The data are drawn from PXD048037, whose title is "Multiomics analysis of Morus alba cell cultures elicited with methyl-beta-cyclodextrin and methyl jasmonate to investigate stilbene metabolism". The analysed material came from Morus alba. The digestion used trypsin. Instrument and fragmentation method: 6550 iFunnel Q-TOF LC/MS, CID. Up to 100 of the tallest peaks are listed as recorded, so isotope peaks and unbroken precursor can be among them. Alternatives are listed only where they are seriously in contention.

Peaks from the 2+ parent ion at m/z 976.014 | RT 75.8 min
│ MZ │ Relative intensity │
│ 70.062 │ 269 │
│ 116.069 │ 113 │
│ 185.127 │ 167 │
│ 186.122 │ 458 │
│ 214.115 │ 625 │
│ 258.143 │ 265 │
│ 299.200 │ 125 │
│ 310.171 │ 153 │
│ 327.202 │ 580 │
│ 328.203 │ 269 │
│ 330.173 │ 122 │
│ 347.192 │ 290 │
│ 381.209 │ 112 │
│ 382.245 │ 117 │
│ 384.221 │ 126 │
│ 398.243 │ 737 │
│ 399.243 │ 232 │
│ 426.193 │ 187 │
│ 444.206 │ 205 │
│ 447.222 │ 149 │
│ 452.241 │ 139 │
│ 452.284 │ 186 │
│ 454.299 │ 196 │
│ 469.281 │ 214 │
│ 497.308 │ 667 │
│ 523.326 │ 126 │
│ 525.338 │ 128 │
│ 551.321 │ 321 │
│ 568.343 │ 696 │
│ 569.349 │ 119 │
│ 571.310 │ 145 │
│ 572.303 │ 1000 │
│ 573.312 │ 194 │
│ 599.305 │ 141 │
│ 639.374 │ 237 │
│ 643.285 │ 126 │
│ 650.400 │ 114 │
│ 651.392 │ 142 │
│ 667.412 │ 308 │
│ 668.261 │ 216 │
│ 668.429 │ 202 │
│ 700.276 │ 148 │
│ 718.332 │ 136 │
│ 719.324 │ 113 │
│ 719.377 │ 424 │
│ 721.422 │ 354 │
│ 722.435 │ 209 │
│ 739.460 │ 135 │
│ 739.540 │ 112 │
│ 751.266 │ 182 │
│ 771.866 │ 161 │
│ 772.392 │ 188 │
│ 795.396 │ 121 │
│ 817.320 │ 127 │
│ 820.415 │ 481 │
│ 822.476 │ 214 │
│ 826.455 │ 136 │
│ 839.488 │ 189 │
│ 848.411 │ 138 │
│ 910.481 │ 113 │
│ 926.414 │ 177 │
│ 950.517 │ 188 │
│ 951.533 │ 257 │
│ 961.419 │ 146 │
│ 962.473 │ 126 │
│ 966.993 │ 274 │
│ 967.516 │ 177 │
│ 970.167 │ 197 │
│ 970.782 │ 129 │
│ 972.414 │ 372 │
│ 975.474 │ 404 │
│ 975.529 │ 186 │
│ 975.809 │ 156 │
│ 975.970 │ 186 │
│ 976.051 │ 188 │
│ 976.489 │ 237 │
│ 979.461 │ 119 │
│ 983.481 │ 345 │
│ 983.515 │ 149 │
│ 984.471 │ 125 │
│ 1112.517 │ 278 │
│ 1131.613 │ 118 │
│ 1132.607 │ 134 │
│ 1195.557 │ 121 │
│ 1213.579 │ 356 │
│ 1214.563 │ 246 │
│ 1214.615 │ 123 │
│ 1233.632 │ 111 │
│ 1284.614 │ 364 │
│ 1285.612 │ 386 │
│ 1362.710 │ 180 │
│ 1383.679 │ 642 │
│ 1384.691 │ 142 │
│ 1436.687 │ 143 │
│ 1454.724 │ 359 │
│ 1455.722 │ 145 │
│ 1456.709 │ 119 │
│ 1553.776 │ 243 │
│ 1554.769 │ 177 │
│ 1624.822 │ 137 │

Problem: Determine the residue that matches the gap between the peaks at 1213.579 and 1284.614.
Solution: Delta = 71.035; match: alanine (A) (residue mass 71.037).

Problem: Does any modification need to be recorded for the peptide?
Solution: No, nothing to report.

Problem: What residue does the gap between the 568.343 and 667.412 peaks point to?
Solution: Delta = 99.069; match: valine (V) (residue mass 99.068).

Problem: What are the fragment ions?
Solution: 185.127 [internal LA], 186.122 [a2], 214.115 [b2], 258.143 [y2-H2O], 310.171 [b3-NH3], 327.202 [b3], 328.203 [b3 13C], 347.192 [y3], 381.209 [b4-NH3], 398.243 [b4], 399.243 [b4 13C], 497.308 [b5], 551.321 [b6-NH3], 568.343 [b6], 569.349 [b6 13C], 572.303 [y5], 573.312 [y5 13C], 650.400 [b7-NH3], 667.412 [b7], 719.377 [y6], 721.422 [b8-NH3], 820.415 [y7], 822.476 [b9-NH3], 839.488 [b9], 910.481 [y17-NH3²⁺], 950.517 [b10-H2O], 951.533 [b10-NH3], 966.993 [precursor-H2O²⁺], 967.516 [precursor-NH3²⁺], 983.481 [y8], 1112.517 [y9], 1131.613 [b11], 1132.607 [b11 13C], 1195.557 [y10-H2O], 1213.579 [y10], 1284.614 [y11], 1285.612 [y11 13C], 1362.710 [b13-NH3], 1383.679 [y12], 1384.691 [y12 13C], 1436.687 [y13-H2O], 1454.724 [y13], 1455.722 [y13 13C], 1553.776 [y14], 1554.769 [y14 13C], 1624.822 [y15]

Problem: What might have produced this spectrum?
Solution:
1. NVLAVAVATEYTFPQAEK: confident

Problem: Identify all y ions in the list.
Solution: y3, y5, y6, y7, y8, y9, y10, y11, y12, y13, y14 and y15.

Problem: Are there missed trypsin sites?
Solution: None present.